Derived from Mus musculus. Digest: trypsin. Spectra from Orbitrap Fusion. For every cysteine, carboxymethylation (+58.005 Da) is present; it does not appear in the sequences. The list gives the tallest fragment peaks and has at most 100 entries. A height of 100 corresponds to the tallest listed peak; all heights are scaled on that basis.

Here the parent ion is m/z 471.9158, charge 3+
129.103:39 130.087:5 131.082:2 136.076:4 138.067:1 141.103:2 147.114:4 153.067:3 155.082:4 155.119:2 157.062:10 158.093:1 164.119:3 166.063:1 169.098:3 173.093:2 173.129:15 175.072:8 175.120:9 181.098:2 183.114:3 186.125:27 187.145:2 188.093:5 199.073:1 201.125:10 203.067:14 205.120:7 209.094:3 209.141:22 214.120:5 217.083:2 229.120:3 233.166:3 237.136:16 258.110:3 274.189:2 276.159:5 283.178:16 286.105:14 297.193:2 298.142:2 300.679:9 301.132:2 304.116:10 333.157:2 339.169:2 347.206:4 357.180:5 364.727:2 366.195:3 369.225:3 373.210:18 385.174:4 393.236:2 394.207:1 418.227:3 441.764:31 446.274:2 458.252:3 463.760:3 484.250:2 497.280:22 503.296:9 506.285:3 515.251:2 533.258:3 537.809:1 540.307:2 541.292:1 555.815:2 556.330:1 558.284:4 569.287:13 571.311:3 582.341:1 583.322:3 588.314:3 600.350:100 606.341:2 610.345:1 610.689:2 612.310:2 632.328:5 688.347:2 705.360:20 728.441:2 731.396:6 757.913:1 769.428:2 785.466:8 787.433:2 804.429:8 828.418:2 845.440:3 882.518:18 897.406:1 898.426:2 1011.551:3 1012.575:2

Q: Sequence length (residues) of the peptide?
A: The peptide has 14 residues.

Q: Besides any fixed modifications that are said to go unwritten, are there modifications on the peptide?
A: No, nothing to report.

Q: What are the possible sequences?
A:
1) SDTVEPGKPGVATR - confident

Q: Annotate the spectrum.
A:
155.08,PG internal
158.09,y1-NH3
173.09,AT internal
173.13,TV-CO internal
175.07,a2
175.12,y1
183.11,TV-H2O internal
186.13,GK internal
199.07,DT-H2O internal
201.13,TV internal
203.07,b2
217.08,DT internal
229.12,VE internal
283.18,PGK internal
286.11,b3-H2O
300.68,y6 2+
304.12,b3
347.21,y3
364.73,y7 2+
385.17,b4-H2O
393.24,y8 2+
441.76,y9 2+
446.27,y4
497.28,y10-H2O 2+
503.30,y5
506.29,y10 2+
555.82,y11 2+
582.34,y6-H2O
583.32,y6-NH3
600.35,y6
606.34,y12 2+
728.44,y7
785.47,y8
882.52,y9
Looks chimeric with: VNVVEQEK (2+, m/z 472.76): y1 147.11, b2 214.12, y2 276.16, y4 533.26, y5 632.33, y6 731.40, y7 845.44